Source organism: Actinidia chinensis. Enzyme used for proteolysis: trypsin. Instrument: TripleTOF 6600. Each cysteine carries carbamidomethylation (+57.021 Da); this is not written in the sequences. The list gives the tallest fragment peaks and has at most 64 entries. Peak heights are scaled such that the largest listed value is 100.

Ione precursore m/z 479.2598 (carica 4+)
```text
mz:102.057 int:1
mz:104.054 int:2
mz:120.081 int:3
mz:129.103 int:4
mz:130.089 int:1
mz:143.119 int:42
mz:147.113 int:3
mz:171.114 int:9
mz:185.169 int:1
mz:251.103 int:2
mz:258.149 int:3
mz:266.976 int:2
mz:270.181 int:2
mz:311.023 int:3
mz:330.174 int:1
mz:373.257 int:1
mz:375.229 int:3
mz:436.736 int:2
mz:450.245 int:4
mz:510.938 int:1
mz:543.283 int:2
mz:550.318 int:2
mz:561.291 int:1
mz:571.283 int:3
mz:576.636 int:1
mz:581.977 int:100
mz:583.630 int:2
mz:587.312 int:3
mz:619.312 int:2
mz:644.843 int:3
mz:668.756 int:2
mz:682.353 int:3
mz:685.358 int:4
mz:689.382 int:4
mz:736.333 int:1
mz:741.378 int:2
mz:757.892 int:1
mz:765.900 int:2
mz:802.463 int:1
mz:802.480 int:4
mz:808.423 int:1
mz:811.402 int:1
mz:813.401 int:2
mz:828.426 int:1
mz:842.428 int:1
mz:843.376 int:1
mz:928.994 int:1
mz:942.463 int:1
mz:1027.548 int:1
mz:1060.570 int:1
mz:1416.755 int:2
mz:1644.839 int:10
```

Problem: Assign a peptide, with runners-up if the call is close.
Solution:
  GLVNNKDIEELKADVEK (99%)

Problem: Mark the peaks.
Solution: 129.103 -> y1-H2O, 143.119 -> a2, 147.113 -> y1, 171.114 -> b2, 258.149 -> y2-H2O, 270.181 -> b3, 375.229 -> y3, 436.736 -> y15++++, 510.938 -> y13+++, 543.283 -> y5-H2O, 561.291 -> y5, 581.977 -> y15+++, 587.312 -> y10++, 644.843 -> y11++, 689.382 -> y6, 741.378 -> b7, 765.900 -> y13++, 802.463 -> y7, 928.994 -> y16++, 1060.570 -> y9, 1416.755 -> y12, 1644.839 -> y14